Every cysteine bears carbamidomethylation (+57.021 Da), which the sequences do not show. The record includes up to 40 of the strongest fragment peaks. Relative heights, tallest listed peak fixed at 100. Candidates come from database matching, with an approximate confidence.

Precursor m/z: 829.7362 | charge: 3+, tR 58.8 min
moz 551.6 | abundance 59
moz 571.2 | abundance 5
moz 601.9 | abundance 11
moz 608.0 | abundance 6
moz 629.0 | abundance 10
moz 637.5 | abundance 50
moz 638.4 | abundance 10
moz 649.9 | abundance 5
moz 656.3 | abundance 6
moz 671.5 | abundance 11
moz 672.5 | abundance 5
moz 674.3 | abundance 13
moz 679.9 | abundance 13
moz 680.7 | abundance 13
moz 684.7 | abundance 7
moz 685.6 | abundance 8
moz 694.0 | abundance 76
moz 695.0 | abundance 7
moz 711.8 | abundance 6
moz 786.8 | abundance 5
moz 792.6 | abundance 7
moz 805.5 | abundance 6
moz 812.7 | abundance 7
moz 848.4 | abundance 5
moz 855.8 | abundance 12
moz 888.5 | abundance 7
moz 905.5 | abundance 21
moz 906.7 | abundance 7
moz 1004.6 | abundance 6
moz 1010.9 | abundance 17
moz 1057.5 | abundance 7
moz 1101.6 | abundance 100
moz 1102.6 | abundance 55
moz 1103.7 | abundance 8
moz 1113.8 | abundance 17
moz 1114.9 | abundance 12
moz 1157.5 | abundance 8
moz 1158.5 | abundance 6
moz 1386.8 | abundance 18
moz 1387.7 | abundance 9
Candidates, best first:
#1 GFCHLCIGQEAIPVGMENVLSR (prob. 90%)
PTMs: only the fixed ones
Molecular formula: C106H171N31O32S3
Monoisotopic mass: 2486.1869 Da
Precursor error: -0.0 ppm
Intensity explained: 67%
Cleavages seen: 7 of 21
Source protein: pyruvate dehydrogenase (acetyl-transferring) (Tb10.389.0890, Q388X3)
Taxon: Trypanosoma brucei
Observed mass: 2486.187 Da
Order not fixed by the main ion series: G1-E10, M16-L20, S21-R22
Explained peaks: 848.4: y7, 905.5: y8, 1004.6: y9, 1101.6: y10, 551.6: y10²⁺, 608.0: y11²⁺, 601.9: b10²⁺, 637.5: b11²⁺, 1386.8: b12, 694.0: b12²⁺, 1113.8: b20²⁺, 906.7: y8+i, 1102.6: y10+i, 1387.7: b12+i

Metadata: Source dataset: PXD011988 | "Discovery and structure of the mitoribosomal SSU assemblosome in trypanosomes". Sample source (organism): Trypanosoma brucei brucei TREU927. Recorded for this sample: strain: TREU927; material: affinity-purified mitoribosomal small subunit assembly intermediate. Digested with trypsin. Acquisition instrument: LTQ Orbitrap Elite. Expect fragment mass errors of up to 0.5 m/z.